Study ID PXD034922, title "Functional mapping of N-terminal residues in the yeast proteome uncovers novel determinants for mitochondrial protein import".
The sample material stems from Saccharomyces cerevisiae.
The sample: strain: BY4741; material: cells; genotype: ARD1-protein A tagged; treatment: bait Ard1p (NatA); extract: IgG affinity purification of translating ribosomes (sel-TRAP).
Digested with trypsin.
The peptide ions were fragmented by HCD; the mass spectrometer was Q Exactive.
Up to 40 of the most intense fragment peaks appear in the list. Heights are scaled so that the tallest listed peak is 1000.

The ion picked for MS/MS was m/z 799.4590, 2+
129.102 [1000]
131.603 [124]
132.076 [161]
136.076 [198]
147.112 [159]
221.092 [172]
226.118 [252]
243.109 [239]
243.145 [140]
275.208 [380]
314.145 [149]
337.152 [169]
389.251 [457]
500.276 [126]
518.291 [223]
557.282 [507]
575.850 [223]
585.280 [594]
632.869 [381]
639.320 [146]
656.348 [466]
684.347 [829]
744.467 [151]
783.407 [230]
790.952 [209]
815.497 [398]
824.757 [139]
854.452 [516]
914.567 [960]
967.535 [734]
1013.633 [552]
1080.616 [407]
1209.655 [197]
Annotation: 147.112 y1; 275.208 y2; 389.251 y3; 518.291 y4; 744.467 y6; 815.497 y7; 914.567 y8; 1013.633 y9; 575.850 y10 2+; 632.869 y11 2+; 221.092 b2; 585.280 b5; 684.347 b6; 783.407 b7; 854.452 b8; 967.535 b9; 1080.616 b10; 1209.655 b11; 129.102 y1-H2O; 500.276 y4-H2O; 557.282 a5; 656.348 a6; 790.952 precursor-NH3 2+; 243.145 NK internal; 136.076 immonium Y
Call: YGLNHVVALIENKK (near certain, 99%)
Calculated monoisotopic mass: 1596.8988 Da; Error: +2.9 ppm; Bond coverage: 12 of 13; Protein match: Large ribosomal subunit protein eL8A (RPL8A, P17076); Protein positions: 134-147; Taxon: Saccharomyces cerevisiae; Neutral mass: 1596.903 Da